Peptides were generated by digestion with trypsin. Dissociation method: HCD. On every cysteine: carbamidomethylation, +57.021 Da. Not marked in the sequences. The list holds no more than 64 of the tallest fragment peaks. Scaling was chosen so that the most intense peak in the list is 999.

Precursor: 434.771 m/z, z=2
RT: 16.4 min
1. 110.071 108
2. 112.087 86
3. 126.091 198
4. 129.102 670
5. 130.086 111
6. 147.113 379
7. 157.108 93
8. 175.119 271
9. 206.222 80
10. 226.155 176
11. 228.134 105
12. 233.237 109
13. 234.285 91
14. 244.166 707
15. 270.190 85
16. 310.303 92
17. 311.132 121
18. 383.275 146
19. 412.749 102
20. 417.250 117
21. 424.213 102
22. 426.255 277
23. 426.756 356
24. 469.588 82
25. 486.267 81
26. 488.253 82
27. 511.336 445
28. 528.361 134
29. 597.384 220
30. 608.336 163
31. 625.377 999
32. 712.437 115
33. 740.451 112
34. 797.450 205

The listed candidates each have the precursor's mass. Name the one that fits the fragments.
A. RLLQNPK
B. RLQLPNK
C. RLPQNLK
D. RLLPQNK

Answer A: RLLQNPK.

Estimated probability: 0.99
Fragment assignments:
| m/z | ion |
|---|---|
| 112.09 | immonium R-NH3 |
| 129.10 | y1-H2O |
| 130.09 | y1-NH3 |
| 147.11 | y1 |
| 226.16 | y2-H2O |
| 244.17 | y2 |
| 270.19 | b2 |
| 383.28 | b3 |
| 426.26 | parent-NH3 2+ |
| 486.27 | y4 |
| 511.34 | b4 |
| 597.38 | a5 |
| 625.38 | b5 |
| 712.44 | y6 |